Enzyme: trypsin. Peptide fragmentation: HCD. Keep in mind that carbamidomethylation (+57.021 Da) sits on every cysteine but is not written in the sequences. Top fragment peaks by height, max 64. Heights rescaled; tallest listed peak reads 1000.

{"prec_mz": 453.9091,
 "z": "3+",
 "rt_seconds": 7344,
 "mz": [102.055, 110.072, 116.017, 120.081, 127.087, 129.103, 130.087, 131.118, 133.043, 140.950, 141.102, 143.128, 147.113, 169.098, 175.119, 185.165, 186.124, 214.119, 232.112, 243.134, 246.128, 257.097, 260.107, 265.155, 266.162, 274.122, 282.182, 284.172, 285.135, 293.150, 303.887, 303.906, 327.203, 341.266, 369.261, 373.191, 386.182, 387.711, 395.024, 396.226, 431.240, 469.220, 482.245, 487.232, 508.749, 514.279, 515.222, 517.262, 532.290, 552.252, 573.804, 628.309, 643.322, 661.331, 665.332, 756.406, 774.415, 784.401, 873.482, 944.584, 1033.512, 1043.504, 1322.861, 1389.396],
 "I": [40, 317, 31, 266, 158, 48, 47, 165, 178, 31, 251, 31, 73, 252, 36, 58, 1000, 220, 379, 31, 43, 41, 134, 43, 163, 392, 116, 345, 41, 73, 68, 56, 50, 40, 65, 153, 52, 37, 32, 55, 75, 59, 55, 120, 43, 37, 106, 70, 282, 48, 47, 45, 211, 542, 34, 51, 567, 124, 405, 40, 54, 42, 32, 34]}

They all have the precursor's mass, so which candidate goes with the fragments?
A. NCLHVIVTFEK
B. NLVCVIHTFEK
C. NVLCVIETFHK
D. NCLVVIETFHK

Chosen: C (NVLCVIETFHK). Matches (b and y ions) = 1 for A, 9 for B, 14 for C and 9 for D.

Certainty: secure, 99%
Ions assigned: E immonium = 102.055; H immonium = 110.072; F immonium = 120.081; y(1)-18 = 129.103; y(1)-17 = 130.087; C(cam) immonium = 133.043; y(1) = 147.113; a(2) = 186.124; b(2) = 214.119; int. CV-28 = 232.112; int. IE = 243.134; int. LC-28 = 246.128; int. CV = 260.107; y(2)-18 = 266.162; int. LC = 274.122; y(2) = 284.172; int. FH = 285.135; b(3) = 327.203; int. VLC = 373.191; int. TFH = 386.182; y(6)^2 = 387.711; y(3) = 431.240; b(4)-18 = 469.220; b(4) = 487.232; y(8)-17^2 = 508.749; y(4)-18 = 514.279; int. ETFH = 515.222; y(8)^2 = 517.262; y(4) = 532.290; y(9)^2 = 573.804; y(5)-18 = 643.322; y(5) = 661.331; y(6)-18 = 756.406; y(6) = 774.415; y(7) = 873.482; y(8) = 1033.512